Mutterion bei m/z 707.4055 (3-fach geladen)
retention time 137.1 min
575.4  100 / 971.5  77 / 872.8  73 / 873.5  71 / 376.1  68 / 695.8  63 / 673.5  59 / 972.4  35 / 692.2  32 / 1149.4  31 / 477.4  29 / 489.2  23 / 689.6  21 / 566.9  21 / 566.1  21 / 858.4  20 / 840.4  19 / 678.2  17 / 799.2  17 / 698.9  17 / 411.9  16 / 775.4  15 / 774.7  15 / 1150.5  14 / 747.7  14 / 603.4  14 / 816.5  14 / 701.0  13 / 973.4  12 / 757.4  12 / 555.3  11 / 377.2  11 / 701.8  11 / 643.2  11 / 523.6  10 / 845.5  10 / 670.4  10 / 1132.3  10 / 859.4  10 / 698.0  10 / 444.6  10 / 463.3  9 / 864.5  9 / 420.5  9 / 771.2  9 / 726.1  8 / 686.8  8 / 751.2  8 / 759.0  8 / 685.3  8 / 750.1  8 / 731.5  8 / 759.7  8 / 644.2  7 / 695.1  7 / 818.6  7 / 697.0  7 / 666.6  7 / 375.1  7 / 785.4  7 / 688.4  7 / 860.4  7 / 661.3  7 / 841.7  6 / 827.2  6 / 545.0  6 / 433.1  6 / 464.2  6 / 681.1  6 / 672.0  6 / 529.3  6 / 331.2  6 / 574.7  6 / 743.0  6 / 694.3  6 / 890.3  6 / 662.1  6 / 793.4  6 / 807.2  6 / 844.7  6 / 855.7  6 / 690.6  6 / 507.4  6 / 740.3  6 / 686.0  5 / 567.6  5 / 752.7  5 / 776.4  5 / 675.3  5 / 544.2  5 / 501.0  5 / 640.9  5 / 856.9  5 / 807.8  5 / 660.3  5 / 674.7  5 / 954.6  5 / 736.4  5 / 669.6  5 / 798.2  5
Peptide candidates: {"[TMT6plex]-TLPETSLPNYATNLK[TMT6plex]": "very high, 99%"}
PTMs: a TMT 6/10/11-plex tag on the N-terminus and a TMT 6/10/11-plex tag on K15
Elemental formula: C90[13C]8H160N20[15N]2O29
Monoisotopic mass: 2119.1931 Da
Matched intensity: 44%
Measured neutral mass: 2119.195 Da
Interpreted peaks:
b_1: 331.2
y_1: 376.1
y_1 isotope: 377.2
y_2: 489.2
y_8++: 575.4
y_3: 603.4
b_4: 670.4
b_10++: 673.5
y_10++: 675.3
y_11++: 726.1
y_5-H2O: 757.4
b_5: 771.2
y_5: 775.4
y_5 isotope: 776.4
b_13++: 816.5
b_6-H2O: 840.4
b_6: 858.4
b_6 isotope: 859.4
b_14++: 872.8
b_7: 971.5
b_7 isotope: 972.4
y_8: 1149.4
y_8 isotope: 1150.5

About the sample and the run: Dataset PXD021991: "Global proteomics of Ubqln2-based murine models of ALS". The study covers Homo sapiens and Mus musculus. For digestion, trypsin was used. Fragmentation type: CID. Expect fragment mass errors of up to 0.5 m/z.